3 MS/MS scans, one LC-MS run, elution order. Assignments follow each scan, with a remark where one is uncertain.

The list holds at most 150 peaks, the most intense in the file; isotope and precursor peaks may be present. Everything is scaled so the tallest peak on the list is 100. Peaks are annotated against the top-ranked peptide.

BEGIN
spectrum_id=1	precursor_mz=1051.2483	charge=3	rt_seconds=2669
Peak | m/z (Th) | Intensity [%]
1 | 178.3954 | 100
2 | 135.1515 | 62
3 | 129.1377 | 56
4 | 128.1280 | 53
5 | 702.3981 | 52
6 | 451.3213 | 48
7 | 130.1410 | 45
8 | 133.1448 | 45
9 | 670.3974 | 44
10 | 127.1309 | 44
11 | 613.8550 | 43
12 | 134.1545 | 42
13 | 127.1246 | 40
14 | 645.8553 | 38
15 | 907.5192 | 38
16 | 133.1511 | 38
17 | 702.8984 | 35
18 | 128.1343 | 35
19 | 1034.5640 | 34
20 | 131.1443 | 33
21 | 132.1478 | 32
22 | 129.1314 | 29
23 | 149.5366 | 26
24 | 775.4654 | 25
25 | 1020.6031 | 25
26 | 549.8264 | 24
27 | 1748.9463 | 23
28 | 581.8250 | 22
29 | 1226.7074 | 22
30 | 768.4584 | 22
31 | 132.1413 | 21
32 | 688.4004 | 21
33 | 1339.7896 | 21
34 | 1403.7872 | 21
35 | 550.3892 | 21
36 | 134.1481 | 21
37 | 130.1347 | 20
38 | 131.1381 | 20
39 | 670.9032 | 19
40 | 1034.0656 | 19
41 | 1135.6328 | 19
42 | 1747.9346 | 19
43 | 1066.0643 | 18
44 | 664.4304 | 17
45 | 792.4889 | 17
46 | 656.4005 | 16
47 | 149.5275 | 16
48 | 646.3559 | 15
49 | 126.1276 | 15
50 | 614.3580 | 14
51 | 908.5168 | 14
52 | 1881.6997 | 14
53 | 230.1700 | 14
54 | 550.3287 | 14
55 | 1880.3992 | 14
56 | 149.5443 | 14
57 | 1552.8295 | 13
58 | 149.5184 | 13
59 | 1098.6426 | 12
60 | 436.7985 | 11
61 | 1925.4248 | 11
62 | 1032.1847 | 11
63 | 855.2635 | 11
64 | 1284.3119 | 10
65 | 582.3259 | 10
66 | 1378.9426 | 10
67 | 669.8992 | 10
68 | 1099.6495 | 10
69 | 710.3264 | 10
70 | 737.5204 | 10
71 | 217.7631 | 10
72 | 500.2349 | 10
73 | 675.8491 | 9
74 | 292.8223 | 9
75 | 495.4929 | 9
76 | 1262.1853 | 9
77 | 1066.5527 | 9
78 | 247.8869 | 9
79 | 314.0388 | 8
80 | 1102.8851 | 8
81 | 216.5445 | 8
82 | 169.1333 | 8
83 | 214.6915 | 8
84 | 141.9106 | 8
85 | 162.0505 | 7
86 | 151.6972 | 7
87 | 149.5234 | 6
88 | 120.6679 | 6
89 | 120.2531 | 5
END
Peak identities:
ion	m/z
y1 +K[TMTpro]	451.3213
y2 +V	550.3892
y3 +N	664.4304
y4 +Q	792.4889
y5 +D	907.5192
y6 +I	1020.6031
y7 +D	1135.6328
y13	1747.9346
b1 +[TMTpro]-K[TMTpro]	737.5204
b4^2+ +YM[Oxidation]D	581.8250
b5^2+ +Q	645.8553
b6 +L	1403.7872
b6^2+	702.3981
b13^2+	1066.0643
y4-NH3	775.4654
b4-CH4SO	1098.6426
b5-CH4SO	1226.7074
b6-CH4SO	1339.7896
PVSSE internal	500.2349
reporter ion	126.1276
reporter ion	127.1246
reporter ion	127.1309
reporter ion	128.1280
reporter ion	128.1343
reporter ion	129.1314
reporter ion	129.1377
reporter ion	130.1347
reporter ion	130.1410
reporter ion	131.1381
reporter ion	131.1443
reporter ion	132.1413
reporter ion	132.1478
reporter ion	133.1448
reporter ion	133.1511
reporter ion	134.1481
reporter ion	134.1545
reporter ion	135.1515
b4^2+ M+1	582.3259
b5^2+ M+1	646.3559
b6^2+ M+1	702.8984
y5 M+1	908.5168
b4-CH4SO M+1	1099.6495
y13 M+1	1748.9463
Leading candidate: [TMTpro]-K[TMTpro]YM[Oxidation]DQLPVSSELDIDQNVK[TMTpro] picked at isotope +1
Match confidence: high, 99%

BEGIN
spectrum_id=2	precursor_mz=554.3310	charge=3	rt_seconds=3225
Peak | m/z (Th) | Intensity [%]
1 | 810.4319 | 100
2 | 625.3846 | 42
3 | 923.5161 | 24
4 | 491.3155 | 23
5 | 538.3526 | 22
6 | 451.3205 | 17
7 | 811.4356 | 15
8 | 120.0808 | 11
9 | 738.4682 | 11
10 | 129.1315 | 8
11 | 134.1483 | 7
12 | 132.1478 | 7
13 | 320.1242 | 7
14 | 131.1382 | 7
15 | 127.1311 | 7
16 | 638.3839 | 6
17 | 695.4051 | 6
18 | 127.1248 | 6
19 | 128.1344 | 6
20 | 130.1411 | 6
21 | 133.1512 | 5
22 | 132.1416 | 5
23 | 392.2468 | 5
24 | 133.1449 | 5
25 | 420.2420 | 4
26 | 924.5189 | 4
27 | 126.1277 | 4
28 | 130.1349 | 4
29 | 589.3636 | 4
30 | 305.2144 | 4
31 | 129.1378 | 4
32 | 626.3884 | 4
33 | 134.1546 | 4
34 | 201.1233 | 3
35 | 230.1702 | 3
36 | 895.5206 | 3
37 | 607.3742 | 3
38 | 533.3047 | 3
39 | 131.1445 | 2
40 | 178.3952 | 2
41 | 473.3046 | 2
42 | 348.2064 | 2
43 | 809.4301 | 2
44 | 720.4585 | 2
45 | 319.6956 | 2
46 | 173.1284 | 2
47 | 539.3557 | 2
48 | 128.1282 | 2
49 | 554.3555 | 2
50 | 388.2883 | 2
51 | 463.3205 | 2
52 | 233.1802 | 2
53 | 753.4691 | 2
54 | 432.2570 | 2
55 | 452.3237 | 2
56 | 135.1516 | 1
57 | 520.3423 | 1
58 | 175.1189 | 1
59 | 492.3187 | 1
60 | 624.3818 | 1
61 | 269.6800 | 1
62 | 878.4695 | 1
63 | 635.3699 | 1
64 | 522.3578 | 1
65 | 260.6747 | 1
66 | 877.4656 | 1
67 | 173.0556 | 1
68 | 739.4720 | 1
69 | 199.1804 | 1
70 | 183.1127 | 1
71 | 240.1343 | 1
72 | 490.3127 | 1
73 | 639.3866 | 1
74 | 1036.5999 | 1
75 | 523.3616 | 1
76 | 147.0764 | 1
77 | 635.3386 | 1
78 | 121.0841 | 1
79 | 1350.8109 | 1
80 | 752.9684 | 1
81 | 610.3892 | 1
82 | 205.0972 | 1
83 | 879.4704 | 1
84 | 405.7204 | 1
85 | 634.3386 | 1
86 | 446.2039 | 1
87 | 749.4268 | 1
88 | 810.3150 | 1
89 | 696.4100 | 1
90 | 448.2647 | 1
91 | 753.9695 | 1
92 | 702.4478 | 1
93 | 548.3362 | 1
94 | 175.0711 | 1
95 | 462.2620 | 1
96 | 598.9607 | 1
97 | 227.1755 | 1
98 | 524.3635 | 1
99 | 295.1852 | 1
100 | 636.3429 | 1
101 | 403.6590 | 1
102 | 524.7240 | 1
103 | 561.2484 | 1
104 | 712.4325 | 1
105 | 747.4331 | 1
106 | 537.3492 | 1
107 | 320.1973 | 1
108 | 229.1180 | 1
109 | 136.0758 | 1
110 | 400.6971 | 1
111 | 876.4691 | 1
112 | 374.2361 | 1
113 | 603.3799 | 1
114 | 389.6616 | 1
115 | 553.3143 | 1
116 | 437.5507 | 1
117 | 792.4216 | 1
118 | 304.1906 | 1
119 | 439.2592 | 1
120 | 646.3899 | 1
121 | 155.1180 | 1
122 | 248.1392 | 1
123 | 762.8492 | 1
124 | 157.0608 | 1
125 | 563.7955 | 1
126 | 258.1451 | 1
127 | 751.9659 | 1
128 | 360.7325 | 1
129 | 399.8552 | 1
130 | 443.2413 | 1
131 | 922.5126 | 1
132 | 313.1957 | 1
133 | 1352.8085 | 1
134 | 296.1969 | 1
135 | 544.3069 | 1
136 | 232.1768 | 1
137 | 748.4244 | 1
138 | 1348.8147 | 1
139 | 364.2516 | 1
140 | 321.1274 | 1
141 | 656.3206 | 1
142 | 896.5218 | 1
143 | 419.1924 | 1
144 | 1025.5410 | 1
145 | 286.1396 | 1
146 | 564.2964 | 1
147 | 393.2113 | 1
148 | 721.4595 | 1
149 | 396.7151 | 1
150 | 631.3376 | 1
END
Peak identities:
ion	m/z
y1 +K[TMTpro]	451.3205
y2 +S	538.3526
y2^2+	269.6800
y3 +S	625.3846
y3^2+	313.1957
y4 +L	738.4682
y9^2+	635.3699
b1 +[TMTpro]-S	392.2468
b2 +V	491.3155
b3 +F	638.3839
b4 +G	695.4051
b5 +D	810.4319
b6 +I	923.5161
b7 +L	1036.5999
y2-H2O	520.3423
y2-H2O^2+	260.6747
y3-H2O	607.3742
y3-H2O^2+	304.1906
y4-H2O	720.4585
y4-H2O^2+	360.7325
b2-H2O	473.3046
b5-H2O	792.4216
a1	364.2516
a2	463.3205
a3	610.3892
a6	895.5206
SS-CO internal	147.0764
SS-H2O internal	157.0608
GD internal	173.0556
LS-CO internal	173.1284
SS internal	175.0711
LS-H2O internal	183.1127
IL-CO internal	199.1804
LS internal	201.1233
FG internal	205.0972
IL internal	227.1755
DI internal	229.1180
GDI internal	286.1396
FGD internal	320.1242
VFGD internal	419.1924
immonium F	120.0808
whole tag	305.2144
reporter ion	126.1277
reporter ion	127.1248
reporter ion	127.1311
reporter ion	128.1282
reporter ion	128.1344
reporter ion	129.1315
reporter ion	129.1378
reporter ion	130.1349
reporter ion	130.1411
reporter ion	131.1382
reporter ion	131.1445
reporter ion	132.1416
reporter ion	132.1478
reporter ion	133.1449
reporter ion	133.1512
reporter ion	134.1483
reporter ion	134.1546
reporter ion	135.1516
immonium F M+1	121.0841
FGD internal M+1	321.1274
y1 M+1	452.3237
b2 M+1	492.3187
y2 M+1	539.3557
y3 M+1	626.3884
b3 M+1	639.3866
b4 M+1	696.4100
y4-H2O M+1	721.4595
y4 M+1	739.4720
b5 M+1	811.4356
a6 M+1	896.5218
b6 M+1	924.5189
Leading candidate: [TMTpro]-SVFGDILSSK[TMTpro]
Match confidence: high, 99%

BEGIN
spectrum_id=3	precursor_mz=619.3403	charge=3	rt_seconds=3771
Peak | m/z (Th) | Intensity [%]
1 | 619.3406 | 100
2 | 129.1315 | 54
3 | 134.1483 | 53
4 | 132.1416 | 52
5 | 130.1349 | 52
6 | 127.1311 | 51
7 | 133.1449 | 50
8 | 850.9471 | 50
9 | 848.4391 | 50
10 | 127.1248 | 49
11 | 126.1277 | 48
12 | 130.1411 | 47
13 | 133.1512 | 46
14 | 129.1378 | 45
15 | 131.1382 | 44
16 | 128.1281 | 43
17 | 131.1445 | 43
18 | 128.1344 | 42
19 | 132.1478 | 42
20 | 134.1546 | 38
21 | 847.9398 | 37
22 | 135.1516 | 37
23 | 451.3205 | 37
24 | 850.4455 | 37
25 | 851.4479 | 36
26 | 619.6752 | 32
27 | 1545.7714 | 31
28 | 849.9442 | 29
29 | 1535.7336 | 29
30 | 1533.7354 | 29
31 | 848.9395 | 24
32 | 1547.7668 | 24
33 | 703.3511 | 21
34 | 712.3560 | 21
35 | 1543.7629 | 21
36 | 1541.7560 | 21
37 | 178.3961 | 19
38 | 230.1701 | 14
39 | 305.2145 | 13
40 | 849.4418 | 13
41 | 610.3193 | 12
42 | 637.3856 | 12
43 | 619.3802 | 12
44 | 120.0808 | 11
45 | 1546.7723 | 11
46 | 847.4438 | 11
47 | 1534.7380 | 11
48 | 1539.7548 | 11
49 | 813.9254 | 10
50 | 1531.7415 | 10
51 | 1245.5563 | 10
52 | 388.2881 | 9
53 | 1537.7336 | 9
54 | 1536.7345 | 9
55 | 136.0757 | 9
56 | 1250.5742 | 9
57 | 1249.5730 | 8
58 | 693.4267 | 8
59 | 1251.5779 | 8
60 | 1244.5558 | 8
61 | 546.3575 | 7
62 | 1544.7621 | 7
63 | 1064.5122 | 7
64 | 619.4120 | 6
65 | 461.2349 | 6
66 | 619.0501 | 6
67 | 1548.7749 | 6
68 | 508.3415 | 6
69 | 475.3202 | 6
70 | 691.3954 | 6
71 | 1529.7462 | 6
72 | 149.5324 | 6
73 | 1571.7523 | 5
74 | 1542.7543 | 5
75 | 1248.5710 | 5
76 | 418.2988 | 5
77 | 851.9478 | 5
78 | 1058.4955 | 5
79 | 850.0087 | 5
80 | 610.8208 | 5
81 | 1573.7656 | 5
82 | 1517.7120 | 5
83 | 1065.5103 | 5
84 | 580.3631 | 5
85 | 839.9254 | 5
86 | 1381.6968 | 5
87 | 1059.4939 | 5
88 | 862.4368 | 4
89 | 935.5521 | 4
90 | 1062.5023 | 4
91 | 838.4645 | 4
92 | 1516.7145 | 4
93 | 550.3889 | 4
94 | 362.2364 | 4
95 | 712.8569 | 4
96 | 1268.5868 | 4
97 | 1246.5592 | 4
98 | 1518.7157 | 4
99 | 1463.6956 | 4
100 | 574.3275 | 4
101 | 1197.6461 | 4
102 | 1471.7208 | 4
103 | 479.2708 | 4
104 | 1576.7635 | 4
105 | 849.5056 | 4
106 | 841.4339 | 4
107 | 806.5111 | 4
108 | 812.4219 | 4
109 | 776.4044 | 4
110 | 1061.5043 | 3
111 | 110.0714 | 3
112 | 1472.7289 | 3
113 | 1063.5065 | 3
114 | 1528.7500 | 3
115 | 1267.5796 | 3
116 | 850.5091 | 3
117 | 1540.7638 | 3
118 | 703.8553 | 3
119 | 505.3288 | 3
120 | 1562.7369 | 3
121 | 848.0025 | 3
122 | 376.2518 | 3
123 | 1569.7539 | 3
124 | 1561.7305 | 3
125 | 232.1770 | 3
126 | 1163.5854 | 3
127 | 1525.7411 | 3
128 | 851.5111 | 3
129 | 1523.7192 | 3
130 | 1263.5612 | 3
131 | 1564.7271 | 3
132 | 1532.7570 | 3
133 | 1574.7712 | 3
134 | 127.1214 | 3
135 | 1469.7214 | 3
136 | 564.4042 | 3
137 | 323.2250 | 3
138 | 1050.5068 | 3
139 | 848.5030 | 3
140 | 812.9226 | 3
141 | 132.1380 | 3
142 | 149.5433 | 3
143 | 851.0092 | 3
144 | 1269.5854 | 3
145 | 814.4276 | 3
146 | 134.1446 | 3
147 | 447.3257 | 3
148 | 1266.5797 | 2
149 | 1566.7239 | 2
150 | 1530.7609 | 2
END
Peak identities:
ion	m/z
y1 +K[TMTpro]	451.3205
y3 +AD	637.3856
y5^2+ +FD[Cation:Na]	461.2349
y6 +E	1050.5068
y7 +L	1163.5854
y9 +AF	1381.6968
b1 +[TMTpro]-G	362.2364
b2 +I	475.3202
b3 +A	546.3575
b4 +F	693.4267
b5 +L	806.5111
b6 +E	935.5521
a2	447.3257
precursor^3+	619.3406
immonium F	120.0808
whole tag	305.2145
reporter ion	126.1277
reporter ion	127.1214
reporter ion	127.1248
reporter ion	127.1311
reporter ion	128.1281
reporter ion	128.1344
reporter ion	129.1315
reporter ion	129.1378
reporter ion	130.1349
reporter ion	130.1411
reporter ion	131.1382
reporter ion	131.1445
reporter ion	132.1380
reporter ion	132.1416
reporter ion	132.1478
reporter ion	133.1449
reporter ion	133.1512
reporter ion	134.1446
reporter ion	134.1483
reporter ion	134.1546
reporter ion	135.1516
precursor^3+ M+1	619.6752
Leading candidate: [TMTpro]-GIAFLEFDADK[TMTpro], carrying a sodium ion in place of a proton (+21.982 Da) at an undetermined site
Match confidence: low, 40%

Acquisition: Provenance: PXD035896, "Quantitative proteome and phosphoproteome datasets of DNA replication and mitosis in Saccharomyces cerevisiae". The sample was obtained from Saccharomyces cerevisiae. Recorded for this sample: strain: W303; material: cells; genotype: wild type; medium: YEPD (yeast extract, peptone, glucose); method: TMT isobaric labelling. Cleavage enzyme: trypsin. MS/MS fragmentation: HCD.